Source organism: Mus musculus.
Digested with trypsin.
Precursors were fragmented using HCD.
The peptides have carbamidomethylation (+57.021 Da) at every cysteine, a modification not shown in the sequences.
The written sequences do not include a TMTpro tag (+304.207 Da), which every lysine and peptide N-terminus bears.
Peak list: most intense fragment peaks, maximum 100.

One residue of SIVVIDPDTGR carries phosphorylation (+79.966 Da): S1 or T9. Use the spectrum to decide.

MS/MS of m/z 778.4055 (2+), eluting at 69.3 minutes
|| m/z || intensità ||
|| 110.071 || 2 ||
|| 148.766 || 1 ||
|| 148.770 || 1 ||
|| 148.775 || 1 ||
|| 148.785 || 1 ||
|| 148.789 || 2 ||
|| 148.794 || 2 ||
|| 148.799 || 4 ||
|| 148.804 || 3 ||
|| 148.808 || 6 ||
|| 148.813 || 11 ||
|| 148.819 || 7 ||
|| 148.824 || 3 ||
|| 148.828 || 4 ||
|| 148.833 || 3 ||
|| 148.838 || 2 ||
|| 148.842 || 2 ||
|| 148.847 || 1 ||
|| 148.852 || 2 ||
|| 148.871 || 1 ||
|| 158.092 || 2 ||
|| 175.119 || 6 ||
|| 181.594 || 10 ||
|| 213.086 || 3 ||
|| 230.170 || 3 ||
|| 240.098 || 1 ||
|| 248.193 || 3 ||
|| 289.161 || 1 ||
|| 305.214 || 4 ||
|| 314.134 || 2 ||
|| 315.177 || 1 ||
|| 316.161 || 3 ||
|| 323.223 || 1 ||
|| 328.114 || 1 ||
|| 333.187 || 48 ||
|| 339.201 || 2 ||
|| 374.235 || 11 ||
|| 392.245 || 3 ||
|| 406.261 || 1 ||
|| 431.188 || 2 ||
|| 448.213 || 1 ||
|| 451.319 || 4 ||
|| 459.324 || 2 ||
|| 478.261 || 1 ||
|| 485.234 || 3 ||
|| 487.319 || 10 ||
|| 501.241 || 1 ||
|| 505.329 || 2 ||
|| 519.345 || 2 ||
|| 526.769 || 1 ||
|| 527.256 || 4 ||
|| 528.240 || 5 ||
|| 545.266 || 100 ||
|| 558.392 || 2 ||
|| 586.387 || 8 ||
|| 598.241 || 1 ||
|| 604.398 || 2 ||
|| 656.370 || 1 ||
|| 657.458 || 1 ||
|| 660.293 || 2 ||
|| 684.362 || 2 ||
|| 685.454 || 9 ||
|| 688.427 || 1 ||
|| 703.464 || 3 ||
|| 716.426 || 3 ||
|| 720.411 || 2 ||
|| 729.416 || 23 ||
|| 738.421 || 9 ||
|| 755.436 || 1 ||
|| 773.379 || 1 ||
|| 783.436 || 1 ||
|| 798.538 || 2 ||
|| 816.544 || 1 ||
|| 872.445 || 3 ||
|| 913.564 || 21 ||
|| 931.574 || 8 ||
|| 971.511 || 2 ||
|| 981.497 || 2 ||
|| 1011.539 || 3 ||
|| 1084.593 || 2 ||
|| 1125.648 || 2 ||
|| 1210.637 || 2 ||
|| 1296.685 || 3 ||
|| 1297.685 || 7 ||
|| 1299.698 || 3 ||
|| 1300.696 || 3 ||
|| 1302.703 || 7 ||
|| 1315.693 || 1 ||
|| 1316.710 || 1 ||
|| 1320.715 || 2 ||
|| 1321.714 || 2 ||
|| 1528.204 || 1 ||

The modification must be on S1, not on T9, to fit y3 at 333.187, y5 at 545.266 and b6 at 1011.539. The peptide is S[Phospho]IVVIDPDTGR, with the modification on S1.

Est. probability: 99%
What each peak is: y1-NH3 = 158.09; y1 = 175.12; internal DP = 213.09; whole tag = 305.21; internal PDT = 314.13; y3-H2O = 315.18; y3-NH3 = 316.16; internal DPD = 328.11; y3 = 333.19; y4-NH3 = 431.19; y4 = 448.21; b2-H3PO4 = 487.32; y5-H2O = 527.26; y5-NH3 = 528.24; y5 = 545.27; b3-H3PO4 = 586.39; a3 = 656.37; y6 = 660.29; b3 = 684.36; b4-H3PO4 = 685.45; precursor-H3PO4 2+ = 729.42; a4 = 755.44; y7 = 773.38; b4 = 783.44; b5-H3PO4 = 798.54; y8 = 872.45; b6-H3PO4 = 913.56; y9 = 971.51; b6 = 1011.54; y10 = 1084.59; b8-H3PO4 = 1125.65